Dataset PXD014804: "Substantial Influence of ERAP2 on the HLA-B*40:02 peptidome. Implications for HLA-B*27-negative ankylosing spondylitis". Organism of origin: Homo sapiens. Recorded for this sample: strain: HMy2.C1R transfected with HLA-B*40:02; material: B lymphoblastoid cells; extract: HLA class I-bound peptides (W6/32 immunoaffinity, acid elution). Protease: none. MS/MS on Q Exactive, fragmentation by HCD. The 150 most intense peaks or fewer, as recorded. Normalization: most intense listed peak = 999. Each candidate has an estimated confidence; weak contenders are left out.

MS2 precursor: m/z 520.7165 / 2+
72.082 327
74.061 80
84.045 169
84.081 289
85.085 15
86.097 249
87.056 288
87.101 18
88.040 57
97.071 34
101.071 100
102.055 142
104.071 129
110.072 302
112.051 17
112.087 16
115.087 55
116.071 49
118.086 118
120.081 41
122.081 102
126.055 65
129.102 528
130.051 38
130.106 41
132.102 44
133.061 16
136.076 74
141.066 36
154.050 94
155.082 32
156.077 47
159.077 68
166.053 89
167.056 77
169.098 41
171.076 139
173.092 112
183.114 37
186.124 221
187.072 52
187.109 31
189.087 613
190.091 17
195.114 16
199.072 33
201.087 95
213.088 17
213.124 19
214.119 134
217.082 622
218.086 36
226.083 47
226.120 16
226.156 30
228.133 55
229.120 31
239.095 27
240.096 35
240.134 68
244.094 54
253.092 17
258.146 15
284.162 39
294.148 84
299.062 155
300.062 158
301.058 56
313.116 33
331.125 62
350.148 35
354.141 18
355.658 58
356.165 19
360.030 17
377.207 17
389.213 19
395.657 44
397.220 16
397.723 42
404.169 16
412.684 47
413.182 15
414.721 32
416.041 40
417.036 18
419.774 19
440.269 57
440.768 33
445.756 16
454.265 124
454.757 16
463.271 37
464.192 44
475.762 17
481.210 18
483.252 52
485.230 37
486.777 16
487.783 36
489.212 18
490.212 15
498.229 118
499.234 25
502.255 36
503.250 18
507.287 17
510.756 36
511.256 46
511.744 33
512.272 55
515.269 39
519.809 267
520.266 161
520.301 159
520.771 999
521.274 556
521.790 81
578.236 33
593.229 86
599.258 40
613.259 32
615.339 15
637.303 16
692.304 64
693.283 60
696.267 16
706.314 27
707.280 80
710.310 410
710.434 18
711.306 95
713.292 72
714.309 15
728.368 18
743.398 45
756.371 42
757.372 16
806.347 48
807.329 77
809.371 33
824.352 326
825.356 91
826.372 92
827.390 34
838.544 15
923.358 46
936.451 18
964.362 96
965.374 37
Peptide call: SENPDHNEV [0.99]
Modifications: none | Theoretical neutral mass: 1039.4207 Da | Precursor error: -2.1 ppm | Protein: Testis-specific Y-encoded-like protein 2 (TSPYL2, Q9H2G4) | Location: 479-487 | Order not shown by the fragments: S1-E2, H6-E8
Peak assignments:
ion	m/z
imm(V)	72.08
imm(E-H2O)	84.05
imm(N)	87.06
imm(D)	88.04
imm(E)	102.06
imm(H)	110.07
y1	118.09
a2	189.09
a2 iso1	190.09
b2-H2O	199.07
b2	217.08
b2 iso1	218.09
y2-H2O	229.12
b3-H2O	313.12
b3	331.13
int PDH	350.15
y6++	355.66
y7-NH3++	404.17
y7++	412.68
y7++ iso1	413.18
int NPDH	464.19
y4-NH3	481.21
y4	498.23
y4 iso1	499.23
int PDHNE	593.23
y5	613.26
y6-H2O	692.30
y6-NH3	693.28
y6	710.31
y7-H2O	806.35
y7-NH3	807.33
y7	824.35
y7 iso1	825.36
b8	923.36